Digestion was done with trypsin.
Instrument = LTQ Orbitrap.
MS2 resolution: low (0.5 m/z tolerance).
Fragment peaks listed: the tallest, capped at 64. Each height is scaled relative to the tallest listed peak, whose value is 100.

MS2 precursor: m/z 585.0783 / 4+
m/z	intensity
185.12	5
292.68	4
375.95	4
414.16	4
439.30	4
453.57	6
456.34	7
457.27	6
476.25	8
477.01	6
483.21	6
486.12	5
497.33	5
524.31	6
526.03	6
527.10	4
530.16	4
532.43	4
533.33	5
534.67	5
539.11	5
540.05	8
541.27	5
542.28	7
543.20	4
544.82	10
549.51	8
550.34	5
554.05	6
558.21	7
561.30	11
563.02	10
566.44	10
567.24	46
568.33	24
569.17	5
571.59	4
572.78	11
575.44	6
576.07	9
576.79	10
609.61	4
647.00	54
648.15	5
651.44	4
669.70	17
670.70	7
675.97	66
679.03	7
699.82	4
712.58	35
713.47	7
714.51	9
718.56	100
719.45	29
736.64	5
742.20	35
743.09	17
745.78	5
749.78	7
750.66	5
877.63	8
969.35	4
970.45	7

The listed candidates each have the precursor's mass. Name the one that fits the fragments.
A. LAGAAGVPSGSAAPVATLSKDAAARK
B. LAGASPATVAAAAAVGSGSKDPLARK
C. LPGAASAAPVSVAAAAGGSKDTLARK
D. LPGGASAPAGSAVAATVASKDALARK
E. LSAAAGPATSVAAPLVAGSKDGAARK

The answer is LAGASPATVAAAAAVGSGSKDPLARK, option B.

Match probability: 0.99
What each peak is:
185.12: b2
497.33: b6
566.44: y5-18
647.00: y21^3
651.44: b8-18
675.97: y22^3
679.03: y14^2
712.58: b18^2
714.51: y15^2
718.56: y24^3
742.20: y25^3